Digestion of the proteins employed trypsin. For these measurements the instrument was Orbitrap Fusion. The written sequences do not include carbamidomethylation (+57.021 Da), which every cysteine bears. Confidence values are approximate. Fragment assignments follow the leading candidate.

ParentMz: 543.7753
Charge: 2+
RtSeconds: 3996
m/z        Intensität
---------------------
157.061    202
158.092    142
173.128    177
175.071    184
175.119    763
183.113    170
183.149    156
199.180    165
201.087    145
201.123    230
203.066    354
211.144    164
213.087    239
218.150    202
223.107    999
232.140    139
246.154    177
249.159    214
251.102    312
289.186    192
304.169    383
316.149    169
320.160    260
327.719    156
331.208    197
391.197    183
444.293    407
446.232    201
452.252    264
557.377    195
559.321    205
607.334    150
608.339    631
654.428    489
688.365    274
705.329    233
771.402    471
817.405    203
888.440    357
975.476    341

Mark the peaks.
[(175.071, "a2"), (201.123, "y2-NH3"), (203.066, "b2"), (218.150, "y2"), (289.186, "y3"), (316.149, "b3"), (320.160, "int YGV"), (391.197, "int GVYA"), (452.252, "y4"), (608.339, "y6"), (771.402, "y7")]

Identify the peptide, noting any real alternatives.
SDLYGVYAAK
Probability: 99%

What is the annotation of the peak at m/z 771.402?
At m/z 771.402: y7, corresponding to the last 7 residues (YGVYAAK), charge 1+.

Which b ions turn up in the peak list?
b2 and b3.

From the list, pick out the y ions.
y2, y3, y4, y6 and y7.